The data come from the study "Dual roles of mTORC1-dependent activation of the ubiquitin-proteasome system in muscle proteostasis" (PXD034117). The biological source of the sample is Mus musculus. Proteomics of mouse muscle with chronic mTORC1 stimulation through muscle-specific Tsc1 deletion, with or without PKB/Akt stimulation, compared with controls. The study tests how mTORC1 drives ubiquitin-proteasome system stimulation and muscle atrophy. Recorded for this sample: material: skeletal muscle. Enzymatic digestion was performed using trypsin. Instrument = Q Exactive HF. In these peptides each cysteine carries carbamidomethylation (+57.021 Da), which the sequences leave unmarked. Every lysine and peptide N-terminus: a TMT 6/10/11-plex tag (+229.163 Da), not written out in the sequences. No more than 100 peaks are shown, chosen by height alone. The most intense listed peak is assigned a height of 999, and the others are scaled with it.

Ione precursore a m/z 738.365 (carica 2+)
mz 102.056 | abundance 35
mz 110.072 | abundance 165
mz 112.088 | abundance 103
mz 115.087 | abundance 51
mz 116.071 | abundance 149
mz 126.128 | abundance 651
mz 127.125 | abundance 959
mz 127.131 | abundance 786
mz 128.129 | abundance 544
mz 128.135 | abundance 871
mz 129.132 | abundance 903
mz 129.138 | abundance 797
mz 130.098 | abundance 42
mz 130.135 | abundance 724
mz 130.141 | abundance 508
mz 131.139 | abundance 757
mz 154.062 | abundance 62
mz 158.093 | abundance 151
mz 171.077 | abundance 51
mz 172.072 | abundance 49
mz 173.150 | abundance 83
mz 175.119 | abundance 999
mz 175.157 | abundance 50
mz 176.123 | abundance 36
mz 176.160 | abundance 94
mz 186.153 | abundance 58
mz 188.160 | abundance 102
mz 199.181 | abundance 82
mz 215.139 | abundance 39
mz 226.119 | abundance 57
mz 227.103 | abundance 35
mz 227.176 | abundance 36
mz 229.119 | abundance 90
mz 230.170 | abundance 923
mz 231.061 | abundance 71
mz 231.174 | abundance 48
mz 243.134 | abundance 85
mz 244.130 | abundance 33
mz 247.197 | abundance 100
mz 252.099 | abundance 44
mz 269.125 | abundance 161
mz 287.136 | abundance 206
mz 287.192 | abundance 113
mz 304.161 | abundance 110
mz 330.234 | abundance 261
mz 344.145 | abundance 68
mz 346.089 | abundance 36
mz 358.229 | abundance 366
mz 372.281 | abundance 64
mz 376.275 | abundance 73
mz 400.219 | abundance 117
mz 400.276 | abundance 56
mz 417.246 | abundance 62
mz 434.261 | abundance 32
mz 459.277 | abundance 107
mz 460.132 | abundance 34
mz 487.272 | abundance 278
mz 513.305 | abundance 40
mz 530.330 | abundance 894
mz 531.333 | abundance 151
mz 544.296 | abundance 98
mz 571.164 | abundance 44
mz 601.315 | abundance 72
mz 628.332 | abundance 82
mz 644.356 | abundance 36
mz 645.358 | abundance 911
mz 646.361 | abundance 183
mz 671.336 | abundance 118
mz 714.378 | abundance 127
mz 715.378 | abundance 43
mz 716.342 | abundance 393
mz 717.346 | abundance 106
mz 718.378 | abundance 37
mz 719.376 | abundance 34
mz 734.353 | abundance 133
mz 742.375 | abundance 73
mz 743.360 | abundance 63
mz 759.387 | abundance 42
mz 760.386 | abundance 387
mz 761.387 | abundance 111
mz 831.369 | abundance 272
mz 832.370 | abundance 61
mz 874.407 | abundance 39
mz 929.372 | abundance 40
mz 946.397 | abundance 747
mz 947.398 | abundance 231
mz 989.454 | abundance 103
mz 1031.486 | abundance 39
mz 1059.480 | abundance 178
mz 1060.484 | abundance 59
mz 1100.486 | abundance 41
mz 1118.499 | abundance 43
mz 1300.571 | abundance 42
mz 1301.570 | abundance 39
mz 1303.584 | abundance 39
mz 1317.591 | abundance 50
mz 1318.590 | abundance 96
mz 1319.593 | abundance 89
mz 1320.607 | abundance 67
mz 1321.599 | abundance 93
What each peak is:
175.119 y1 +R
304.161 y2 +E
417.246 y3 +I
530.330 y4 +L
645.358 y5 +D
760.386 y6 +N[Deamidated]
989.454 y9 +GGD
1118.499 y10 +E
358.229 b1 +Q
487.272 b2 +E
544.296 b3 +G
601.315 b4 +G
716.342 b5 +D
831.369 b6 +N[Deamidated]
946.397 b7 +D
1059.480 b8 +L
158.093 y1-NH3
287.136 y2-NH3
400.219 y3-NH3
513.305 y4-NH3
628.332 y5-NH3
742.375 y6-H2O
743.360 y6-NH3
1100.486 y10-H2O
929.372 b7-NH3
330.234 a1
459.277 a2
1031.486 a8
199.181 internal LI-CO
215.139 internal IE-CO
227.176 internal LI
229.119 internal DL
231.061 internal DN[Deamidated]
243.134 internal IE
344.145 internal N[Deamidated]DL
346.089 internal DN[Deamidated]D
102.056 immonium E
112.088 immonium R-NH3
230.170 intact tag
126.128 reporter
127.125 reporter
127.131 reporter
128.129 reporter
128.135 reporter
129.132 reporter
129.138 reporter
130.135 reporter
130.141 reporter
131.139 reporter
176.123 y1 iso1
231.174 intact tag iso1
531.333 y4 iso1
646.361 y5 iso1
717.346 b5 iso1
761.387 y6 iso1
832.370 b6 iso1
947.398 b7 iso1
1060.484 b8 iso1
Candidate peptides: {"QEGGDN[Deamidated]DLIER": 0.99}
Calculated mass: 1474.7103 Da; Backbone bonds with an ion: 10 of 10; Protein match: Adenylosuccinate lyase (Adsl, P54822); Protein positions: 416-426; Neutral mass: 1474.715 Da; Order not shown by the fragments: none